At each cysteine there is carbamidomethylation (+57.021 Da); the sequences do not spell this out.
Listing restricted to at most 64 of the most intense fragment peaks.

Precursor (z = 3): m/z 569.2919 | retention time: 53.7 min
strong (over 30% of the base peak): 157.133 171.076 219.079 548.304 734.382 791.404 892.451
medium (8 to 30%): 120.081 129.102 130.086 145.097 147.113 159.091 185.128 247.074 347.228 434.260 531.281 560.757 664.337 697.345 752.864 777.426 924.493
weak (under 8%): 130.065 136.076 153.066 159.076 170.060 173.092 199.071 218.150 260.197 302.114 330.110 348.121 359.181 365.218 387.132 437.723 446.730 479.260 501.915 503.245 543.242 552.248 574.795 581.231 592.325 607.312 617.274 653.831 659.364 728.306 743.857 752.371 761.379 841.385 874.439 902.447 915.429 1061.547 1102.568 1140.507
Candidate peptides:
  ALQSGTSHFLGQNFAK - 0.99
PTMs: none | Elemental formula: C76H116N22O23 | Bond coverage: 12 of 15 | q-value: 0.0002 | From protein: Proline--tRNA ligase (proS, D8DWB5) | Location: 238-253 | Measured neutral mass: 1704.854 Da | Order not shown by the fragments: A1-L2, G5-T6, G11-Q12
Peak assignments:
157.133 → a2
752.864 → y14-NH3(2+)
664.337 → y6
697.345 → y13(2+)
924.493 → y8
777.426 → y7
147.113 → y1
120.081 → immonium F
129.102 → y1-H2O
130.086 → y1-NH3
531.281 → y9(2+)
185.128 → b2
752.371 → y14-H2O(2+)
218.150 → y2
479.260 → y4
653.831 → y12(2+)
761.379 → y14(2+)
365.218 → y3
1061.547 → y9
574.795 → y10(2+)
Probable second peptide in the scan: DMTGWNSSLK, 2+, precursor 569.76. Ions: b2 247.074, y2 260.197, y3 347.228, b3 348.121, y4 434.260, y5 548.304, y6 734.382, y7 791.404, y8 892.451

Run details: Sample origin: Segatella baroniae B14. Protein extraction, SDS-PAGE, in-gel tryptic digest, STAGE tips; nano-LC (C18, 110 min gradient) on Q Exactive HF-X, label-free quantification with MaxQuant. Sample conditions: strain: B14; material: cells; medium: M2-B. Proteolytic enzyme: trypsin. These are HCD spectra.